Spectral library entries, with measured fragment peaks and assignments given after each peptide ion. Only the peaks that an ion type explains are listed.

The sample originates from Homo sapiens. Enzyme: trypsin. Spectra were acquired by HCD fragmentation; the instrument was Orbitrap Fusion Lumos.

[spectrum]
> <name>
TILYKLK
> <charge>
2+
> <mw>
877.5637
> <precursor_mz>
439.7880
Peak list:
664.438,64 = y5
551.354,18 = y4
518.337,9 = int. ILYK
405.247,6 = int. LYK
388.291,10 = y3
260.196,8 = y2
242.185,4 = y2-H2O
215.139,21 = b2
197.129,5 = b2-H2O
187.144,100 = a2
147.112,19 = y1
136.076,21 = immonium Y
130.086,14 = y1-NH3
129.102,70 = y1-H2O
Est. probability: 0.95